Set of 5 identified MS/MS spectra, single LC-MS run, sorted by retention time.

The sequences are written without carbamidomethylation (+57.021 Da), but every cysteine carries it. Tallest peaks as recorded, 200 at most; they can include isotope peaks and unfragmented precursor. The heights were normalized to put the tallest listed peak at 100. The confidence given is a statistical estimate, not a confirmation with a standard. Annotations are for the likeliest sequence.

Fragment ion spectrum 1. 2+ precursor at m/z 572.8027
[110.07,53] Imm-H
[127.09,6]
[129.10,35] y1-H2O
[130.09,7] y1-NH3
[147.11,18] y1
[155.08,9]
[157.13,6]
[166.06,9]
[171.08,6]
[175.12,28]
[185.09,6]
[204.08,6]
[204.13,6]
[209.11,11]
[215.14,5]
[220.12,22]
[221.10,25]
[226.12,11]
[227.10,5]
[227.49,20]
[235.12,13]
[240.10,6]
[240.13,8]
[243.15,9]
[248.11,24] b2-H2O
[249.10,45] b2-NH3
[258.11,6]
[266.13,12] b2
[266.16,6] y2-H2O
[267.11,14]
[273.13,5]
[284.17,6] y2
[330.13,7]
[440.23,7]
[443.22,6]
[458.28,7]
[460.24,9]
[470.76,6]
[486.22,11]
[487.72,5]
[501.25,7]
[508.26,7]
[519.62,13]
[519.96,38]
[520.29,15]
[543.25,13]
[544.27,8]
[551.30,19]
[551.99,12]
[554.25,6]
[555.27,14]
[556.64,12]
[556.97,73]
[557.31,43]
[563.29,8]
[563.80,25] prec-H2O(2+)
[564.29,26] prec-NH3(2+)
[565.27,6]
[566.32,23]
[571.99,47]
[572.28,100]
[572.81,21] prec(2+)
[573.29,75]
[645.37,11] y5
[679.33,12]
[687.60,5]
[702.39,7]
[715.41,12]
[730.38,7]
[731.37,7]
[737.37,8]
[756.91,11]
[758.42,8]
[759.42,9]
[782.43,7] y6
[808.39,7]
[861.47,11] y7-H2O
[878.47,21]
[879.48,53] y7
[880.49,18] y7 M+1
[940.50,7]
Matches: {"QHPHFLTHK": 0.98}
Share of listed intensity explained: 28%

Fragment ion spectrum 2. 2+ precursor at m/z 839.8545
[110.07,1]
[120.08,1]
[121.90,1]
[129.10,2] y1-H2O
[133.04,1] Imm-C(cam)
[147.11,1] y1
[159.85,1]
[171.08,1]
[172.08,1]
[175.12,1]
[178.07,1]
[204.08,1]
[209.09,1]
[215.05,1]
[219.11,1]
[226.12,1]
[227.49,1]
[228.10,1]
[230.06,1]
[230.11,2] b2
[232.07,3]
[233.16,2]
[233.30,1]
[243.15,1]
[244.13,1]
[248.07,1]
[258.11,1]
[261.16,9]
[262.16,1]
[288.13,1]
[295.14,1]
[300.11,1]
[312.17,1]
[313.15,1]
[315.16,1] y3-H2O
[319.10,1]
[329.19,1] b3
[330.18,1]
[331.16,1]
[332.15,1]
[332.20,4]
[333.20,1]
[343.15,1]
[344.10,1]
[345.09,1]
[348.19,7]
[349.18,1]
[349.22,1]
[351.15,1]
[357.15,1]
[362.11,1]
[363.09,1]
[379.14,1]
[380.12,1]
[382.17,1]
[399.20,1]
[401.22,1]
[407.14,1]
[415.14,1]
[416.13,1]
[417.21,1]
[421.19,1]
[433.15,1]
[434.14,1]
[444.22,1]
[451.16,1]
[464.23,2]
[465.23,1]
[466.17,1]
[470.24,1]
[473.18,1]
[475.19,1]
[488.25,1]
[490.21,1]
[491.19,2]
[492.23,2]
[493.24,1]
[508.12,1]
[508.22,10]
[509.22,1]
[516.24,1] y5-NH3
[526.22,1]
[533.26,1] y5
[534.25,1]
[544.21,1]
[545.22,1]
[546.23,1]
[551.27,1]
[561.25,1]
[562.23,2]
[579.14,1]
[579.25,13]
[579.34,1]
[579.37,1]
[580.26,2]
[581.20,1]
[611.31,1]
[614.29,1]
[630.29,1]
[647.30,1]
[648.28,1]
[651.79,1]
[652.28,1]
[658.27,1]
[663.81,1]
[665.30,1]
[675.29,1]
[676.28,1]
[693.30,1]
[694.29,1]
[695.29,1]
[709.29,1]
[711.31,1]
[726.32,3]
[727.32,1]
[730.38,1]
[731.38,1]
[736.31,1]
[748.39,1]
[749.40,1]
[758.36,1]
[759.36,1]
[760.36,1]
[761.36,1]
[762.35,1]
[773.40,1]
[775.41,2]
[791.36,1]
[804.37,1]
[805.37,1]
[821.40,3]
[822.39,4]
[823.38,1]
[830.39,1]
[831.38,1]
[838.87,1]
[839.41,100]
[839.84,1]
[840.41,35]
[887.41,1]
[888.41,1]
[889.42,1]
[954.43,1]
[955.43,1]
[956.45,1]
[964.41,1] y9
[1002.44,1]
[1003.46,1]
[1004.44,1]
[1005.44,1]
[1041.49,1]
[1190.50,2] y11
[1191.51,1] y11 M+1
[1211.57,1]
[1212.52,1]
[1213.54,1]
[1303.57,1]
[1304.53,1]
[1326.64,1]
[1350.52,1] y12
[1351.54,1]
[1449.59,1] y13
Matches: {"TQVCPESSCPEAGEK": 0.90}
Share of listed intensity explained: 4%

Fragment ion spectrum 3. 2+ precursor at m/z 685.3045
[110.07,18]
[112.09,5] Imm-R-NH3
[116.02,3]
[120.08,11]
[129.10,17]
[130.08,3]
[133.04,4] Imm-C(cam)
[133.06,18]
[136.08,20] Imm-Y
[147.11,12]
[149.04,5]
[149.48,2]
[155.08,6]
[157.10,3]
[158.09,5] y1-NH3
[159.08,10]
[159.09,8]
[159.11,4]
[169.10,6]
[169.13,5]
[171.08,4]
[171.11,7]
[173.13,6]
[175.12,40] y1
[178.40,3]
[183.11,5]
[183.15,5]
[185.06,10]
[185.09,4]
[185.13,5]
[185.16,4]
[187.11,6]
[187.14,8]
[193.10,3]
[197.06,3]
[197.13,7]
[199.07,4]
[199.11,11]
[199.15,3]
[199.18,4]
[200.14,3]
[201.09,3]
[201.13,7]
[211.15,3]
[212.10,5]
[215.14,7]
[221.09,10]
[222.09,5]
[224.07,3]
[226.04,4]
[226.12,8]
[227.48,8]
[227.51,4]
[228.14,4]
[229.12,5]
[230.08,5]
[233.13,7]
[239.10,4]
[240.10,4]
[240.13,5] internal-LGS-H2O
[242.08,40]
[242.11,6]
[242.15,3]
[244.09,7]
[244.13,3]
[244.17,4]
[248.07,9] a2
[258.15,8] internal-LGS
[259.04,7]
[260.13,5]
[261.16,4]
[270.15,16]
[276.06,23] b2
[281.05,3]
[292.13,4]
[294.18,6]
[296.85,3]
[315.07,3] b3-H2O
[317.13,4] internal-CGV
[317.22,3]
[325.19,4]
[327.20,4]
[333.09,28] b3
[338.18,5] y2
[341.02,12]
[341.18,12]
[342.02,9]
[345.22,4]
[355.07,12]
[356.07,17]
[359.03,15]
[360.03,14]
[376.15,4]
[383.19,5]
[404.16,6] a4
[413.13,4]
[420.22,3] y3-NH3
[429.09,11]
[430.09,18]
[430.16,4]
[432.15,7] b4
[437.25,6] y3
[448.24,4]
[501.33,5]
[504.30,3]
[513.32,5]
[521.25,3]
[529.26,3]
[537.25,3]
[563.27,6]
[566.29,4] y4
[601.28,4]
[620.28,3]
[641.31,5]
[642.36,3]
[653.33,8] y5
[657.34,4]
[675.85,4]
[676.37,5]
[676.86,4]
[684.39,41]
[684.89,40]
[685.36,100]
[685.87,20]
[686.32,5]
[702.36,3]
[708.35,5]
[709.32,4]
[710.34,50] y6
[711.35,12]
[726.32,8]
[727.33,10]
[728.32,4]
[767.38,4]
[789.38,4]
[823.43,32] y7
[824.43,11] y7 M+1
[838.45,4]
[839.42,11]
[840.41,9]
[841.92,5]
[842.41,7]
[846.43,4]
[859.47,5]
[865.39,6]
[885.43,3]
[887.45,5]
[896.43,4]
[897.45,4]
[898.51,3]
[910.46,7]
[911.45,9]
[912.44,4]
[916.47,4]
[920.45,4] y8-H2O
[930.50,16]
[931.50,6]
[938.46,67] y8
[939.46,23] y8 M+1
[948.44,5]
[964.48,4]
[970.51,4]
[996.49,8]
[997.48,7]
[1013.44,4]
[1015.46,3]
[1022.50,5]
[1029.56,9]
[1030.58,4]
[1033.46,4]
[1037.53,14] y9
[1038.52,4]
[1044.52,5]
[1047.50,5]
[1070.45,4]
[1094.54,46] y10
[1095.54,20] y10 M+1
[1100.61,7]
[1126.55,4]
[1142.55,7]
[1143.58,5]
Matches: {"DCGVDLGSEVYR": 0.99}
Share of listed intensity explained: 29%

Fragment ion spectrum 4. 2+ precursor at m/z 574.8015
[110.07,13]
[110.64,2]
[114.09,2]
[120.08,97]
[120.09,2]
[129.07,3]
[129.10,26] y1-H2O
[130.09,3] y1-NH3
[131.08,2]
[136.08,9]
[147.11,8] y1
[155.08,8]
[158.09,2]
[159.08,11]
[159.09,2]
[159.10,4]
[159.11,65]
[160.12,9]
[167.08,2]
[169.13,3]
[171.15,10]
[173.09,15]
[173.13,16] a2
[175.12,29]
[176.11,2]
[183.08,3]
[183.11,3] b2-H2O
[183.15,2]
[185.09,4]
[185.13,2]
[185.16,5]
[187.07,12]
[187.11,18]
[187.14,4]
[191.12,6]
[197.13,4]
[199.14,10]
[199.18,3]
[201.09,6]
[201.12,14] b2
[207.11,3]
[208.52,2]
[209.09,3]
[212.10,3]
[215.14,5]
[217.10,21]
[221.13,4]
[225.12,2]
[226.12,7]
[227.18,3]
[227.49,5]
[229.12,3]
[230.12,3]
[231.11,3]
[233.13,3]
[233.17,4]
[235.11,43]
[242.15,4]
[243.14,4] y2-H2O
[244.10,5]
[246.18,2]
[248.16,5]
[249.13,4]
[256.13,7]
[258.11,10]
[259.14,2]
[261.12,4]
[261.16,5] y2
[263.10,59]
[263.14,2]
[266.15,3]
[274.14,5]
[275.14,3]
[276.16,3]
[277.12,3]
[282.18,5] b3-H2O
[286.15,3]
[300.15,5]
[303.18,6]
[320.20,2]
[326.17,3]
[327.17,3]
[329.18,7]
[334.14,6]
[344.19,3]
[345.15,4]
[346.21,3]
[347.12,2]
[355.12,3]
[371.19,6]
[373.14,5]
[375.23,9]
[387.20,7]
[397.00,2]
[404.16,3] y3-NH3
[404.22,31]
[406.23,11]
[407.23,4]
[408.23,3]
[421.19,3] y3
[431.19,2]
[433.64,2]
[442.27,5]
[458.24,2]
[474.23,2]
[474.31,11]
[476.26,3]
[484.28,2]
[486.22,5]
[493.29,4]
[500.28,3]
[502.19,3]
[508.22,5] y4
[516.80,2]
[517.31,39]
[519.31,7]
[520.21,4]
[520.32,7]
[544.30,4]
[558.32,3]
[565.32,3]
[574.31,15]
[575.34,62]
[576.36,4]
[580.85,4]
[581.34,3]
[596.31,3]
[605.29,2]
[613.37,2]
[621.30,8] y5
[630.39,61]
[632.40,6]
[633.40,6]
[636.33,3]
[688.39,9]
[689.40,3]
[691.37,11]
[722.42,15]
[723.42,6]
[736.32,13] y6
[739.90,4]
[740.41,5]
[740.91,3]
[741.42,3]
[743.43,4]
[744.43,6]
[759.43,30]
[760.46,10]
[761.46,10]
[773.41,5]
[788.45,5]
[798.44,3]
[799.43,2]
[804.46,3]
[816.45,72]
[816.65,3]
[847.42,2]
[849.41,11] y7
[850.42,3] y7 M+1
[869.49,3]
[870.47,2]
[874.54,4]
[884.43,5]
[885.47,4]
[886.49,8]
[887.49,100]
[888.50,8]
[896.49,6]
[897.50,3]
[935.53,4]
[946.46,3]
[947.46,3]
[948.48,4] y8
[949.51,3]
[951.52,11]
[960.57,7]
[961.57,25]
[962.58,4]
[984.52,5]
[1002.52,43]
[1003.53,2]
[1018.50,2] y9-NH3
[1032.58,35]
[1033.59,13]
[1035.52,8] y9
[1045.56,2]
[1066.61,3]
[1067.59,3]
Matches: {"LSVLDLSCNK": 0.90}
Share of listed intensity explained: 8%
Likely co-fragmented peptide: FDAGELITQR (2+, m/z 575.30): y1 175.12, b2 263.10, y2 303.18, b3 334.14, y3 404.22, y4 517.31, y5 630.39, y6 759.43, y7 816.45, b8 847.42, y8 887.49, y9 1002.52

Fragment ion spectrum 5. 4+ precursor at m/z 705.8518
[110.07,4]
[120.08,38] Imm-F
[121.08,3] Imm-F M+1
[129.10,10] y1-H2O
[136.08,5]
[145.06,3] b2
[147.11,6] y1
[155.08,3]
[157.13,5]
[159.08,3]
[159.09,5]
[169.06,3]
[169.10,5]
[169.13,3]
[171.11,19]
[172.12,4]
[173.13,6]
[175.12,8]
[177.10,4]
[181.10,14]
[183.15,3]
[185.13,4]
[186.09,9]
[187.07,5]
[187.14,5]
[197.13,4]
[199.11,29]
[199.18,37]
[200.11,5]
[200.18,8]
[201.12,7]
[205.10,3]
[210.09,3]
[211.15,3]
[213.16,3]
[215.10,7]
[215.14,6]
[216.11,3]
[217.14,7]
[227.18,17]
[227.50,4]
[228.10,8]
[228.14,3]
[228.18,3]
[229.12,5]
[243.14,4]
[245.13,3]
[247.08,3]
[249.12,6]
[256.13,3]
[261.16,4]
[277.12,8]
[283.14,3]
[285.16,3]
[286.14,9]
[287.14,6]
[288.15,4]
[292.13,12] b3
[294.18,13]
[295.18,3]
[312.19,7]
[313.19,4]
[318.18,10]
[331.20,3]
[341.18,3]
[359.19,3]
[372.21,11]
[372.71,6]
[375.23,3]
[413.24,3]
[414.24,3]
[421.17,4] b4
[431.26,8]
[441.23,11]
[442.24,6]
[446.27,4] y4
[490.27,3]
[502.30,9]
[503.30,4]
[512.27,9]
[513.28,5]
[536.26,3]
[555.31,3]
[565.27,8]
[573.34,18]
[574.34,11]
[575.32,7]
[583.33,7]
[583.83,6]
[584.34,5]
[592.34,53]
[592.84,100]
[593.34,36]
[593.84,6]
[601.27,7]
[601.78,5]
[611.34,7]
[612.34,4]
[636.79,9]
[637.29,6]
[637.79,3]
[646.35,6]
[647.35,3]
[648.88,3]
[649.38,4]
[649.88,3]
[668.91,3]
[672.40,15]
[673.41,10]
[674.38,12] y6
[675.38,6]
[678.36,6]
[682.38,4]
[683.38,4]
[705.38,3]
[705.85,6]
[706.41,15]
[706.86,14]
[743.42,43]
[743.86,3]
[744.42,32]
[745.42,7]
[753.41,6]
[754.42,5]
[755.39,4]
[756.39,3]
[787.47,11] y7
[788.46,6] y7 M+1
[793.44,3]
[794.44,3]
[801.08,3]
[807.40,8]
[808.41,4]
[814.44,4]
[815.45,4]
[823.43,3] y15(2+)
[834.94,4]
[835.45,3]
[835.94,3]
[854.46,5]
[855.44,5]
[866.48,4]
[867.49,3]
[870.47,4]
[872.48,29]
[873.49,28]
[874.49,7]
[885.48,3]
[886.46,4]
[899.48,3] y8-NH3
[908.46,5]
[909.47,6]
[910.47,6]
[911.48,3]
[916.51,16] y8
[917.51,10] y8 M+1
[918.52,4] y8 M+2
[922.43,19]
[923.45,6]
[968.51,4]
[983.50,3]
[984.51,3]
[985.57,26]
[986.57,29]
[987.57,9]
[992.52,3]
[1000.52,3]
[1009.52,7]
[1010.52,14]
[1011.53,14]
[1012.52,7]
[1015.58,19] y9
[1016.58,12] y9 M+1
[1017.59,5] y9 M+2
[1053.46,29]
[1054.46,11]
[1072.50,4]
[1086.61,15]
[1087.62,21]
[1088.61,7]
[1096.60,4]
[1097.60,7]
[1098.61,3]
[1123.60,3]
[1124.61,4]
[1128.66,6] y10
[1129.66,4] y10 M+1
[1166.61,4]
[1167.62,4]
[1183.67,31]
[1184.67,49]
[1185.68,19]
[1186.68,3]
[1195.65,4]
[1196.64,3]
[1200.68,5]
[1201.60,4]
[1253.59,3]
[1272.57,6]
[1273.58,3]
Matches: {"SGFEPASLKEEMGEEAIVELVENGKK": 0.90}
Share of listed intensity explained: 11%
Likely co-fragmented peptide: ILPTLEAVAALGNK (2+, m/z 705.42): b2 227.18, y2 261.16, y3 318.18, y4 431.26, y5 502.30, y6 573.34, y7 672.40, y9 872.48, y10 985.57, y11 1086.61, y12 1183.67

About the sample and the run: The sample is from Bos taurus. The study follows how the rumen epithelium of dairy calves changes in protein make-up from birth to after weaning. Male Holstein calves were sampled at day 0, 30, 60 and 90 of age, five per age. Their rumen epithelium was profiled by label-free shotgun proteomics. Conditions of this sample: strain: Holstein; material: rumen epithelium. enzyme=trypsin. Measured on Q Exactive HF (HCD).